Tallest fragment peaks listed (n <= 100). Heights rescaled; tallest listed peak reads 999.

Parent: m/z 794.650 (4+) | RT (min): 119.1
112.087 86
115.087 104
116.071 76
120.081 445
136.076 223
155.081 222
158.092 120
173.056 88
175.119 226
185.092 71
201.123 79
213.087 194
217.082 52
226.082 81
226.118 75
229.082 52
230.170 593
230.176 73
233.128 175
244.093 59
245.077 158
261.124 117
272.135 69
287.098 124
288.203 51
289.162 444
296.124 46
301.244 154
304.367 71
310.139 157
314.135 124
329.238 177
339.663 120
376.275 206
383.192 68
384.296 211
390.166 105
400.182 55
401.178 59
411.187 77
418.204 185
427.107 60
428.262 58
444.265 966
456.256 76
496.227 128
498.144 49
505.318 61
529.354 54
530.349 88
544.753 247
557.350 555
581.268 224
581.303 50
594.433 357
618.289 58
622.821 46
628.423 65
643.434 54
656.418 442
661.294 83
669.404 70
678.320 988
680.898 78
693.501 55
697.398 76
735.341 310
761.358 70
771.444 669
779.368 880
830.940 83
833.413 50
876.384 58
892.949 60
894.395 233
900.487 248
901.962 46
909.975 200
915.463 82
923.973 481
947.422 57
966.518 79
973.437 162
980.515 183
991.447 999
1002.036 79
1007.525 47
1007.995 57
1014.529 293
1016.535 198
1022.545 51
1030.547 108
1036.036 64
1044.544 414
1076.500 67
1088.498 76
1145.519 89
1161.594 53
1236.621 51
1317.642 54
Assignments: 175.119 y1; 289.162 y3; 418.204 y4; 581.268 y5; 678.320 y6; 339.663 y6++; 779.368 y7; 894.395 y8; 991.447 y9; 496.227 y9++; 1088.498 y10; 544.753 y10++; 1145.519 y11; 892.949 y17++; 1007.995 y19++; 329.238 b1; 444.265 b2; 557.350 b3; 656.418 b4; 771.444 b5; 900.487 b6; 1014.529 b7; 1161.594 b8; 830.940 b12++; 923.973 b14++; 980.515 b15++; 1044.544 b17++; 158.092 y1-NH3; 272.135 y3-NH3; 401.178 y4-NH3; 661.294 y6-NH3; 761.358 y7-H2O; 876.384 y8-H2O; 973.437 y9-H2O; 915.463 b14-NH3++; 1007.525 b16-NH3++; 1036.036 b17-NH3++; 301.244 a1; 529.354 a3; 628.423 a4; 155.081 internal-GP; 185.092 internal-PD-CO; 213.087 internal-PD; 217.082 internal-DT; 226.082 internal-EN-H2O; 226.118 internal-AGP; 233.128 internal-PY-CO; 244.093 internal-EN; 245.077 internal-DE; 261.124 internal-PY; 296.124 internal-PDT-H2O; 310.139 internal-PPD; 314.135 internal-PDT; 390.166 internal-PYE; 411.187 internal-PPDT; 456.256 internal-ELRG; 112.087 imm R-NH3; 120.081 imm F; 136.076 imm Y; 230.170 cleaved tag
Candidates, best first:
1) [TMT6plex]-VDLVDENFTELRGEIAGPPDTPYEGGR, probability 0.99
Modifications: a TMT 6/10/11-plex tag on the N-terminus; Molecular formula: C136[13C]4H216N35[15N]O48; Matched intensity: 78%; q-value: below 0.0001; Source protein: Ubiquitin-conjugating enzyme E2 K (UBE2K, P61086); Residues: 29-55; Organism: Homo sapiens

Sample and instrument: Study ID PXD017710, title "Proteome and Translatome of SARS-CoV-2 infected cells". Sample from Homo sapiens. Experimental condition: run type: fraction series; material: cells; fraction: 2. Digestion protease: trypsin. MS/MS on Q Exactive HF, fragmentation by HCD.